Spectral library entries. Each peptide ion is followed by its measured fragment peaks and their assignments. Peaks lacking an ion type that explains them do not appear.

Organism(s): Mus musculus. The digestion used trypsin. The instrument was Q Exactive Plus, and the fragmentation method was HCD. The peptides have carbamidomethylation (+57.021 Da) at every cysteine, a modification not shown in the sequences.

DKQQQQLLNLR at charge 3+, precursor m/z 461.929
(101.071,379) <immonium Q>
(175.119,589) <y_1>
(226.118,189) <b_2-H2O>
(244.128,138) <b_2>
(288.202,155) <y_2>
(306.144,117) <b_5-NH3(2+)>
(372.188,109) <b_3>
(402.246,558) <y_3>
(500.243,156) <b_4>
(515.330,1000) <y_4>
(628.413,569) <y_5>
(739.447,100) <y_6-NH3>
(756.473,195) <y_6>
Confidence in the match: 0.99

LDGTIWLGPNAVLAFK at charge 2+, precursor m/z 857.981
(120.081,528) <immonium F>
(129.102,327) <y_1-H2O>
(130.087,174) <y_1-NH3>
(147.113,214) <y_1>
(159.091,226) <immonium W>
(185.128,130) <int. LA>
(197.128,122) <int. TI-H2O>
(201.123,238) <a_2>
(212.103,90) <int. PN>
(215.139,122) <int. TI>
(229.118,195) <b_2>
(272.175,138) <int. IW-CO>
(283.140,95) <int. PNA>
(286.140,110) <b_3>
(294.181,84) <y_2>
(300.170,139) <int. IW>
(359.191,85) <a_4>
(365.219,112) <y_3>
(369.176,540) <b_4-H2O>
(387.188,278) <b_4>
(478.306,224) <y_4>
(482.263,176) <b_5-H2O>
(668.337,163) <b_6-H2O>
(799.428,110) <b_7>
(916.525,1000) <y_9>
(1029.615,474) <y_10>
(1215.690,521) <y_11>
Confidence in the match: 0.99

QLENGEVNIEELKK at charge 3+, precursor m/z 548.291
(129.102,1000) <y_1-H2O>
(130.086,237) <y_1-NH3>
(147.113,346) <y_1>
(172.071,107) <int. NG>
(187.071,193) <int. GE>
(214.119,151) <int. VN>
(214.155,275) <a_2>
(215.139,249) <int. LE-CO>
(224.139,138) <b_2-H2O>
(225.123,236) <b_2-NH3>
(242.186,150) <int. LK>
(243.133,325) <int. LE>
(275.207,266) <y_2>
(301.114,153) <int. ENG>
(372.177,162) <int. IEE>
(388.291,240) <y_3>
(486.216,152) <int. NIEE>
(486.790,150) <y_8(2+)>
(517.334,242) <y_4>
(524.246,237) <b_5-H2O>
(525.230,200) <b_5-NH3>
(579.819,175) <y_10(2+)>
(628.360,166) <y_5-H2O>
(646.376,818) <y_5>
(653.287,819) <b_6-H2O>
(671.297,161) <b_6>
(692.355,130) <y_12-H2O(2+)>
(752.354,177) <b_7-H2O>
(759.461,463) <y_6>
(856.477,293) <y_7-NH3>
(866.397,273) <b_8-H2O>
(873.503,762) <y_7>
(972.573,347) <y_8>
Confidence in the match: 0.99

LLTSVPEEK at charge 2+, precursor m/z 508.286
(72.081,149) <immonium V>
(74.060,25) <immonium T>
(84.045,76) <immonium E-H2O>
(84.081,93) <immonium K-NH3>
(86.097,1000) <immonium L/I>
(102.055,46) <immonium E>
(129.102,117) <y_1-H2O>
(130.086,44) <y_1-NH3>
(147.113,59) <y_1>
(187.144,24) <int. LT-CO>
(199.180,496) <a_2>
(215.139,29) <int. LT>
(227.102,41) <int. PE>
(227.175,168) <b_2>
(258.145,45) <y_2-H2O>
(276.155,72) <y_2>
(356.144,69) <int. PEE>
(442.744,29) <y_8-H2O(2+)>
(484.239,42) <y_4-H2O>
(499.285,22) <p-H2O(2+)>
(502.250,415) <y_4>
(601.319,48) <y_5>
(688.349,58) <y_6>
(789.399,236) <y_7>
(902.490,31) <y_8>
Confidence in the match: 0.99